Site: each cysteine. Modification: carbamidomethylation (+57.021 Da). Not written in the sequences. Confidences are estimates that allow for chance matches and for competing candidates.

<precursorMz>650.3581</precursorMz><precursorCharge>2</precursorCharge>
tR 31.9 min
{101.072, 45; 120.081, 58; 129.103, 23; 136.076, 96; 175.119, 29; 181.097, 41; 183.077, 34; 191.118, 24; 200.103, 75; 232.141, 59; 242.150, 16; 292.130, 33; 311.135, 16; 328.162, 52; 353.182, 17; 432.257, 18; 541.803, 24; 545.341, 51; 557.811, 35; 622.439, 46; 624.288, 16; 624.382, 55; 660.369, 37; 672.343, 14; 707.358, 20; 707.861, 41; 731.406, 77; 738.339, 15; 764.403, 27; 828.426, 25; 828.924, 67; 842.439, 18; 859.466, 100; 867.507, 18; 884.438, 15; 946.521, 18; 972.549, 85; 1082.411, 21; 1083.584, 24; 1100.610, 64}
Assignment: AQQLQADLSVAR
Estimated confidence: firm, 99%
Chemical formula: C54H94N18O19; Share of listed intensity explained: 50%
Peak assignments:
175.119  y1
432.257  y4
545.341  y5
660.369  y6
731.406  y7
859.466  y8
972.549  y9
1100.610  y10
200.103  b2
328.162  b3
842.439  y8-NH3
1083.584  y10-NH3
541.803  y10-H2O++
183.077  b2-NH3
311.135  b3-NH3
738.339  b7-NH3
242.150  int(QL)
101.072  Imm-Q

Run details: Organism: Burkholderia sp. H5.7(2011). Two Burkholderia strains isolated from uranium-contaminated soil were grown in microcosms with or without uranyl nitrate to study how they cope with uranium stress. Cell proteomes from treated and untreated cultures at day 1, the time of maximum uranium depletion, were compared by label-free shotgun proteomics alongside genome sequencing. The sample: strain: SRS-46; genome: SAMN08567954; material: cells; treatment: untreated (no uranium); dose: 0 µM uranium; time: 1 day; medium: 4 M medium with 0.04% yeast extract. The sample was digested using trypsin. Mass spectrometer: Q Exactive.